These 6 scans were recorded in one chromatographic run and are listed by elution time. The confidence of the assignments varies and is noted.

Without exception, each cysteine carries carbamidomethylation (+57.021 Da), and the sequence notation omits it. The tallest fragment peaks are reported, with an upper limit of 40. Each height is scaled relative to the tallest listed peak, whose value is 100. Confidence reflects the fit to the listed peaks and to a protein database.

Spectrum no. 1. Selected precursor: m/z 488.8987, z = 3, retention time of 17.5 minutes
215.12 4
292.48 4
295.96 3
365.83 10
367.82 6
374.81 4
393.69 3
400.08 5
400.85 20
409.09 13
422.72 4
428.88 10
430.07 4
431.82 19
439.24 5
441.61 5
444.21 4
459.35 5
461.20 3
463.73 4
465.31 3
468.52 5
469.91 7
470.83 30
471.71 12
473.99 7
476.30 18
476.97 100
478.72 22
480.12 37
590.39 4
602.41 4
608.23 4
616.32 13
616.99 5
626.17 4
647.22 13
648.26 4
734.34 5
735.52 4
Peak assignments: 215.12 (b(2)), 365.83 (b(7)++), 367.82 (y(7)++), 409.09 (b(8)++), 428.88 (b(9)-H2O++), 431.82 (y(8)++), 473.99 (b(5)), 476.97 (y(4)), 590.39 (y(5)), 647.22 (y(6)), 648.26 (y(6) 13C), 734.34 (y(7))
Call: VDGTTQQSGIENSK at M+1 (65%) / VDGTTQQ(deam)SGIENSK (15%) / VDGTTQ(deam)QSGIENSK (10%) / none of these (10%)

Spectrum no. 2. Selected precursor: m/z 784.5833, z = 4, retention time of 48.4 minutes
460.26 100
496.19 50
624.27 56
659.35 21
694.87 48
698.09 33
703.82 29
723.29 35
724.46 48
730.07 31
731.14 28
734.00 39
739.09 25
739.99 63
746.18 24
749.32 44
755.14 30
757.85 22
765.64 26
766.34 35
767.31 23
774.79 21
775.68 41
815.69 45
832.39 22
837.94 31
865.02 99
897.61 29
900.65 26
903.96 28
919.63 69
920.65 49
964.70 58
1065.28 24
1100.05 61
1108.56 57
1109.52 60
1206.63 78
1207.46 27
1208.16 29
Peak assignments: 460.26 (y(8)++), 496.19 (y(4)), 624.27 (y(5)), 703.82 (y(14)++), 723.29 (y(6)), 865.02 (b(14)++), 897.61 (y(17)++), 900.65 (b(15)++), 919.63 (y(8)), 920.65 (y(8) 13C), 964.70 (b(16)++), 1065.28 (b(19)++), 1108.56 (b(20)++), 1206.63 (b(22)++)
Call: SDEYNSHDEYTCQVAQGSGSPVVQSFSR at M+1 (40%) / SDEYN(deam)SHDEYTCQVAQGSGSPVVQSFSR (30%) / SDEYNSHDEYTCQ(deam)VAQGSGSPVVQSFSR (15%) / none of these (15%)

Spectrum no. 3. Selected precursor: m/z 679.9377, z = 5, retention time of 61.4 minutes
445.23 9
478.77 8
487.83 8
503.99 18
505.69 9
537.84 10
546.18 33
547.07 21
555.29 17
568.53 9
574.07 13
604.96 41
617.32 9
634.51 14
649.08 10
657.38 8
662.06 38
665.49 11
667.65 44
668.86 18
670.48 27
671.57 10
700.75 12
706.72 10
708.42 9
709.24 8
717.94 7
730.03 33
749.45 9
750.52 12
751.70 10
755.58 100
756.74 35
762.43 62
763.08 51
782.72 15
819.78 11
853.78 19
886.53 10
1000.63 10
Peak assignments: 445.23 (y(4)-H2O or a(5)), 604.96 (y(17)+++ or b(12)++), 667.65 (y(19)+++), 730.03 (y(21)+++), 763.08 (y(22)+++)
Call: QSSGLYSLSSVVSVTSSSQPVTCN(deam)VAHPATNTK at M+1 (35%) / QSSGLYSLSSVVSVTSSSQPVTCNVAHPATN(deam)TK at M+1 (20%) / none of these (45%)

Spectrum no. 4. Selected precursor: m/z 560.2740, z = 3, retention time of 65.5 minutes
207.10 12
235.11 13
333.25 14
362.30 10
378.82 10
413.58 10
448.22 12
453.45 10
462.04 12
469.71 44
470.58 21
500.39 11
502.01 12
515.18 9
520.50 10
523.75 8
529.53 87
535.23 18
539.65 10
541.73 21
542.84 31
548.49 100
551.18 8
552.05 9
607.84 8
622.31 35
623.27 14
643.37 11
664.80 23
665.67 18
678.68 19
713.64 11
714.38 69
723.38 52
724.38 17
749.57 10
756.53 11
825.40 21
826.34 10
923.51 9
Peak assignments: none made
Call: unidentified

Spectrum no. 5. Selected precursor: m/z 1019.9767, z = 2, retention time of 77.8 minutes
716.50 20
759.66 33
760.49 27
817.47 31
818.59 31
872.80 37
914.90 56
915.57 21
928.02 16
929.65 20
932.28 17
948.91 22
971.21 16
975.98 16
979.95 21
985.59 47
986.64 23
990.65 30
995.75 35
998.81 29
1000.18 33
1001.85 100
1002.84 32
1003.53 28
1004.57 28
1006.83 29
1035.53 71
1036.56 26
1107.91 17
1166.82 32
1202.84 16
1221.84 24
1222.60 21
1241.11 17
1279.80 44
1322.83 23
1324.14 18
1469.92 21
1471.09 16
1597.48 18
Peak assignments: 759.66 (y(6) or b(8)), 872.80 (b(9)), 948.91 (y(16)++), 985.59 (b(10)-H2O), 1003.53 (b(10)), 1035.53 (y(8)), 1036.56 (y(8) 13C), 1166.82 (y(9)), 1279.80 (y(10))
Call: AAAEAANCIMEM(ox)LKDEVR at M+1 (50%) / AAAEAAN(deam)CIMEM(ox)LKDEVR (5%) / none of these (45%)
Deamidation and a 13C precursor both add about 1 Da.

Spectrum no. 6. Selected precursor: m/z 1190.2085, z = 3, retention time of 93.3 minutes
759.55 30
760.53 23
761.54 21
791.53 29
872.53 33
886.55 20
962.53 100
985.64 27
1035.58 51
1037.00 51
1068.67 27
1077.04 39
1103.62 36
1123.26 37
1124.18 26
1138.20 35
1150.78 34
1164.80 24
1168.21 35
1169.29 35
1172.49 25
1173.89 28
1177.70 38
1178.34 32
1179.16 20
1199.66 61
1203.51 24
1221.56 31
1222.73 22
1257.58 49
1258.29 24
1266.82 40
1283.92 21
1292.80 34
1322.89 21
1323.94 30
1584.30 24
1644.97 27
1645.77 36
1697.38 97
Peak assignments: 759.55 (y(6)), 872.53 (y(7)), 886.55 (b(8)), 962.53 (y(15)++), 985.64 (b(9)), 1035.58 (y(8)), 1068.67 (y(17)-H2O++), 1199.66 (b(11)), 1203.51 (y(9)-H2O), 1221.56 (y(9)), 1222.73 (y(9) 13C), 1292.80 (y(21)++), 1322.89 (y(10)), 1584.30 (b(27)++), 1645.77 (b(15))
Call: TPEVTCVVVDVSQ(deam)DDPEVQ(deam)FTWYINNEQVR (65%) / TPEVTCVVVDVSQ(deam)DDPEVQFTWYINNEQVR at M+1 (10%) / TPEVTCVVVDVSQ(deam)DDPEVQFTWYIN(deam)NEQVR (5%) / none of these (20%)

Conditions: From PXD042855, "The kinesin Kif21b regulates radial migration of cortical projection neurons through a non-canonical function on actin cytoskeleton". Sampled organism(s): Mus musculus. The sample: material: brain cortex; time: embryonic day 18. The peptides come from proteins digested with trypsin. Mass spectrometer Orbitrap Exploris 480, fragmentation CID. The fragment scans are low resolution (about ±0.5 m/z).